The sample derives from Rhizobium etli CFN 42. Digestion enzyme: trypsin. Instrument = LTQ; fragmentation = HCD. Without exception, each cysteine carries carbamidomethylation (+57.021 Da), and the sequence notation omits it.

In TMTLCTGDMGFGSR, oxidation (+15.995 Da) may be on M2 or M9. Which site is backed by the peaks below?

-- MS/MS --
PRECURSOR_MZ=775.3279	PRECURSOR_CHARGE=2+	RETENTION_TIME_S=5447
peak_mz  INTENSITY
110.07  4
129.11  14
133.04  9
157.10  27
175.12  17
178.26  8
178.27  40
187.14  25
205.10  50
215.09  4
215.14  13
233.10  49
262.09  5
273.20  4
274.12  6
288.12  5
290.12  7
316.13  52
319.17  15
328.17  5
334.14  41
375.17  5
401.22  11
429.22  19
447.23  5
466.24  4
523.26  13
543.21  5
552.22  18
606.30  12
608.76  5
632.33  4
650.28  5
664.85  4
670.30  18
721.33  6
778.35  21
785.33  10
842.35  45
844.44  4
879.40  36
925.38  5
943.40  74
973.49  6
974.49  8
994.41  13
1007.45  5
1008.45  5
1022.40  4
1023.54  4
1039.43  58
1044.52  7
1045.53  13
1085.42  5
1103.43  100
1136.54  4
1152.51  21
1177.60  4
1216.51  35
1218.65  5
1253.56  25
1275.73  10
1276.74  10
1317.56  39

The ions b(2) at 233.10, y(9) at 943.40 and y(10) at 1103.43 fit M9 and not M2. The modified site is M9, giving TMTLCTGDM[Oxidation]GFGSR.

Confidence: near certain, 99%
Peak labels: 133.04 = C(cam) immonium, 175.12 = y(1), 187.14 = TL-CO internal, 205.10 = a(2), 215.09 = b(2)-H2O, 215.14 = TL internal, 233.10 = b(2), 262.09 = CT internal, 274.12 = LC internal, 316.13 = b(3)-H2O, 319.17 = y(3), 334.14 = b(3), 375.17 = TLC internal, 429.22 = b(4)-H2O, 447.23 = b(4), 466.24 = y(4), 523.26 = y(5), 543.21 = y(10)-H2O++, 552.22 = y(10)++, 606.30 = y(6)-CH4SO, 608.76 = y(11)++, 650.28 = y(12)-H2O++, 670.30 = y(6), 721.33 = y(7)-CH4SO, 778.35 = y(8)-CH4SO, 785.33 = y(7), 842.35 = y(8), 879.40 = y(9)-CH4SO, 925.38 = y(9)-H2O, 943.40 = y(9), 1039.43 = y(10)-CH4SO, 1085.42 = y(10)-H2O, 1103.43 = y(10), 1152.51 = y(11)-CH4SO, 1216.51 = y(11), 1253.56 = y(12)-CH4SO, 1317.56 = y(12)